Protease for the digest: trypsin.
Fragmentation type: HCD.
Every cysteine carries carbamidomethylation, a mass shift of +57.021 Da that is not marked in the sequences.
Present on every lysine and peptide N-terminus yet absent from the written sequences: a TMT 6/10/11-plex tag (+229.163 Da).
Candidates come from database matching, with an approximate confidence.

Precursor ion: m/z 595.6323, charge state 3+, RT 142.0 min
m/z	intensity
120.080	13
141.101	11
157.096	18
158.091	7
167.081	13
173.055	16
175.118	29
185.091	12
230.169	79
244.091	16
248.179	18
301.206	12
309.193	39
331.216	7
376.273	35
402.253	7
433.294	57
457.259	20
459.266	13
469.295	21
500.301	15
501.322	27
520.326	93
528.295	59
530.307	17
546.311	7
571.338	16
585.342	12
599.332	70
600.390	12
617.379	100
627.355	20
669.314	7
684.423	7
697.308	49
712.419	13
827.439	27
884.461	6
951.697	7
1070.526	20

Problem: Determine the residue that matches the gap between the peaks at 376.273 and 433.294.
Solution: That is a gap of 57.021, so it matches glycine (G) (residue mass 57.021).

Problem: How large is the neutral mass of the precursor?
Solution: 1783.875 Da, the result of (m/z minus 1.00728) times 3.

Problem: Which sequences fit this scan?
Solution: TGS[Phospho]AALDGADPSGK
Certainty: secure

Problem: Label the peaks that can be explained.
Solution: PS-CO internal at 157.096 | PS-H2O internal at 167.081 | DG internal at 173.055 | PS internal at 185.091 | cleaved tag at 230.169 | DGA internal at 244.091 | y4^2 at 309.193 | b1 at 331.216 | y1 at 376.273 | y2 at 433.294 | b3-H3PO4 at 457.259 | y3 at 520.326 | b4-H3PO4 at 528.295 | b5-H3PO4 at 599.332 | y4 at 617.379 | a5 at 669.314 | b5 at 697.308 | b6-H3PO4 at 712.419 | b7-H3PO4 at 827.439 | b8-H3PO4 at 884.461 | b10-H3PO4 at 1070.526

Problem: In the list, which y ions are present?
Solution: y1, y2, y3 and y4.